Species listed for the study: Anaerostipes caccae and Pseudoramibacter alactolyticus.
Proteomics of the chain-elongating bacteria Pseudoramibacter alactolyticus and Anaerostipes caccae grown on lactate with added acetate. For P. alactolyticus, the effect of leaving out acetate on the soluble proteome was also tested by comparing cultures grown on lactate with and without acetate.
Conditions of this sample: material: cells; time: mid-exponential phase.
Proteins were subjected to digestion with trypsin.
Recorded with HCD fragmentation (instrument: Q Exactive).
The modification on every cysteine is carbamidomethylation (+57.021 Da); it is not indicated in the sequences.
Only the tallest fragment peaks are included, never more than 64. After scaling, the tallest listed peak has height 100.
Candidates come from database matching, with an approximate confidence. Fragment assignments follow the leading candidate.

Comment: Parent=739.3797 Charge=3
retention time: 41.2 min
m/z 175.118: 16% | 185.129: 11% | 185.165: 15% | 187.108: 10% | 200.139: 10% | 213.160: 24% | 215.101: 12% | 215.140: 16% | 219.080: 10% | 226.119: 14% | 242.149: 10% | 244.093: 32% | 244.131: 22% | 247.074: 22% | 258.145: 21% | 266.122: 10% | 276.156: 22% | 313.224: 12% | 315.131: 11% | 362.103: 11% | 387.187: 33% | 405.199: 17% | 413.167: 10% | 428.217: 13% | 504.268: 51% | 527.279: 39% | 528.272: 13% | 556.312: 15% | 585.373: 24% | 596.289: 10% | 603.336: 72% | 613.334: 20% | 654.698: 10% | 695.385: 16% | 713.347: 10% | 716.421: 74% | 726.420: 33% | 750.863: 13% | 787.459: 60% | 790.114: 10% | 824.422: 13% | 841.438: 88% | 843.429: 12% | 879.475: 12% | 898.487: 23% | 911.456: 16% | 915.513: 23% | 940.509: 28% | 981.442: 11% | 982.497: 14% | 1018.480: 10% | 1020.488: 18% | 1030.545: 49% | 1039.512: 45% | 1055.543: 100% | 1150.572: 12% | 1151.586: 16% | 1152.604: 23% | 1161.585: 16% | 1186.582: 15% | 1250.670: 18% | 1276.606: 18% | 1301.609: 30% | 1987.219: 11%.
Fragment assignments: 276.16 [y2 +EK], 405.20 [y3 +E], 504.27 [y4 +V], 603.34 [y5 +V], 716.42 [y6 +I], 787.46 [y7 +A], 915.51 [y8 +Q], 1030.55 [y9 +D], 1161.59 [y10 +M], 1276.61 [y11 +D], 200.14 [b2 +KA], 313.22 [b3 +I], 556.31 [b5 +NE], 613.33 [b6 +G], 726.42 [b7 +L], 841.44 [b8 +D], 940.51 [b9 +V], 1055.54 [b10 +D], 528.27 [b10 2+], 1186.58 [b11 +M], 1301.61 [b12 +D], 750.86 [b14 2+ +QA], 258.15 [y2-H2O], 387.19 [y3-H2O], 898.49 [y8-NH3], 824.42 [b8-NH3], 185.13 [internal-AI], 185.17 [internal-IV-CO], 187.11 [internal-DV-CO], 213.16 [internal-IV], 215.10 [internal-DV], 219.08 [internal-DM-CO], 244.09 [internal-NE], 247.07 [internal-DM], 315.13 [internal-DQA], 362.10 [internal-DMD], 428.22 [internal-AINE]
Peptide call: KAINEGLDVDMDQAIVVEEK
How sure: firm, 99%
Molecular formula: C94H158N24O35S | Matched intensity: 70% | Bonds covered: 16 of 19 | Taxon: Anaerostipes caccae